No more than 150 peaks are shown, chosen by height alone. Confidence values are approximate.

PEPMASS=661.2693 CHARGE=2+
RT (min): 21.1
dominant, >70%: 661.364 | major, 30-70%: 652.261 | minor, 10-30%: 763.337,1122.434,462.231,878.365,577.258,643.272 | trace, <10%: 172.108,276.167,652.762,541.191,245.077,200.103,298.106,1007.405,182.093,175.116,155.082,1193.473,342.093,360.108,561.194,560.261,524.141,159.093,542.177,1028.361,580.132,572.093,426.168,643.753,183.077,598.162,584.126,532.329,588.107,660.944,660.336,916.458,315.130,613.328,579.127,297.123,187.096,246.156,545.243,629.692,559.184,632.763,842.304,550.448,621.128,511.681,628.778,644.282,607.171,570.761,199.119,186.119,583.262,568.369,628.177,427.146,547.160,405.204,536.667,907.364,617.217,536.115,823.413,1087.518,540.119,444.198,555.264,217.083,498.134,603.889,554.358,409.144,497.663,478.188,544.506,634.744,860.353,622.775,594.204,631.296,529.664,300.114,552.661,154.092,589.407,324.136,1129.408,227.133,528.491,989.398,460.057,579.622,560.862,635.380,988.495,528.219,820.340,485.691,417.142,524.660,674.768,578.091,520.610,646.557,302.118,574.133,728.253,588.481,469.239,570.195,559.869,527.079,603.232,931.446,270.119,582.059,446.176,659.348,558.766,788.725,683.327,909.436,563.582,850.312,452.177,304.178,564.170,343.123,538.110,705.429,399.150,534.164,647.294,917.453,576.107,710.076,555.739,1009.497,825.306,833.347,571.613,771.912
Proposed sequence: QADEDWDGETR
Estimated confidence: 99%
Could also be: none found
Molecular formula: C53H76N16O24; Calculated monoisotopic mass: 1320.5218 Da; Bond coverage: 8 of 10; From protein: AP2 domain transcription factor AP2XI-2 (AP2XI2, A0A125YJB8); Organism: Toxoplasma gondii; Precursor neutral mass: 1320.524 Da; Order not shown by the fragments: G8-E9, T10-R11
Peak annotations:
- 276.167: y2
- 462.231: y4
- 577.258: y5
- 763.337: y6
- 878.365: y7
- 1007.405: y8
- 1122.434: y9
- 1193.473: y10
- 200.103: b2
- 315.130: b3
- 860.353: y7-H2O
- 989.398: y8-H2O
- 182.093: b2-H2O
- 183.077: b2-NH3
- 297.123: b3-H2O
- 298.106: b3-NH3
- 427.146: b4-NH3
- 541.191: b5-H2O
- 542.177: b5-NH3
- 728.253: b6-NH3
- 1028.361: b9-H2O
- 1129.408: b10-H2O
- 172.108: a2
- 652.261: p-H2O(2+)
- 217.083: int(DE-CO)
- 245.077: int(DE)
- 417.142: int(DWD)
- 159.093: imm. W
- 652.762: p-H2O(2+) 13C

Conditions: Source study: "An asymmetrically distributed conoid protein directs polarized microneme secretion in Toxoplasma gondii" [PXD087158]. The material is from Toxoplasma gondii ME49. Proximity-labelling proteomics in Toxoplasma gondii to map protein neighbourhoods of the inner conoid. CF5-TurboID samples were compared with cytosolic TurboID controls, and N- and C-terminal ICAT TurboID fusions were compared with matching controls, with two to three biological replicates each. Conditions of this sample: extract: streptavidin enrichment of biotinylated proteins, in-gel tryptic digest. The protease here was trypsin.